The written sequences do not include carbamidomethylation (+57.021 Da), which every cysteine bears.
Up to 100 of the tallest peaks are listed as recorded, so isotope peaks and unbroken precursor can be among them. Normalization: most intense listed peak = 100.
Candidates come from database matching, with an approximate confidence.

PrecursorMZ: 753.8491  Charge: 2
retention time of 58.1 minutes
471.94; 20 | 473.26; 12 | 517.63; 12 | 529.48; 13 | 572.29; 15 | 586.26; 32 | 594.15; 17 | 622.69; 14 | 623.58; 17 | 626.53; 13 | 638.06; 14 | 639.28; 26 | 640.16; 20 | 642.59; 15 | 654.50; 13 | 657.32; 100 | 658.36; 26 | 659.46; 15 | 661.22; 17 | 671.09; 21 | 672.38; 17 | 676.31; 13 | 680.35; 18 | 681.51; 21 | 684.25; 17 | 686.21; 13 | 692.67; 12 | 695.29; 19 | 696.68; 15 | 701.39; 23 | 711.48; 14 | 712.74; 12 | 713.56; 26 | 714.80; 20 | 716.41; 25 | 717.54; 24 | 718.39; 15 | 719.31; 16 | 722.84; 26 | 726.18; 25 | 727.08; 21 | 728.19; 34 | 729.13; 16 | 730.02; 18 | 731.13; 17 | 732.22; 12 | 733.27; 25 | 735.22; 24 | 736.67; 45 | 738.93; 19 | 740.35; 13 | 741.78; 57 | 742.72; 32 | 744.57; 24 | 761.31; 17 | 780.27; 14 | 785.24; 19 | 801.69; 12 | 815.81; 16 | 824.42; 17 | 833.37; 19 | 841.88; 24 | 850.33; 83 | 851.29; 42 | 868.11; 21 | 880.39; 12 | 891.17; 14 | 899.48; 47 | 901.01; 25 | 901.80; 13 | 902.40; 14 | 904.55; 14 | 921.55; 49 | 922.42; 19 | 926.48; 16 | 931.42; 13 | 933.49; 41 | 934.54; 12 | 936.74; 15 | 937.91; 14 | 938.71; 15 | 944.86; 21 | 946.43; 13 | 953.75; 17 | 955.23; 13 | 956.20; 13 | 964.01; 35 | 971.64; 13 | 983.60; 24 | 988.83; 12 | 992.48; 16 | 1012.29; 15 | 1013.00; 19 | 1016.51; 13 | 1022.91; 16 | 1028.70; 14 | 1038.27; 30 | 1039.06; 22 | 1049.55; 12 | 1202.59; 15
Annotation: y8 at 850.33; y9 +A at 921.55; b6 at 586.26; b7 +A at 657.32; b10 +PFD at 1016.51; b12 +AD at 1202.59; b7-H2O at 639.28; b7 isotope at 658.36; y8 isotope at 851.29; y9 isotope at 922.42
Possible identities:
- GGTLEQAPFDADSQA | 0.90
Modifications: none
Theoretical neutral mass: 1505.6634 Da
Precursor mass error: +13.4 ppm
Matched intensity: 19%
Precursor neutral mass: 1505.684 Da
Residues whose order the peaks leave open: G1-Q6, P8-D10, A11-D12, S13-A15

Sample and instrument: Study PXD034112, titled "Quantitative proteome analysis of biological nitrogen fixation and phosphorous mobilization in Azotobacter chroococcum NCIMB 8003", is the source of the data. Experimental condition: organism: Azotobacter chroococcum; strain: NCIMB 8003; material: cells. For digestion, trypsin was used. Instrument: Orbitrap Fusion, CID. Fragments were measured at unit resolution, so match them within 0.5 m/z.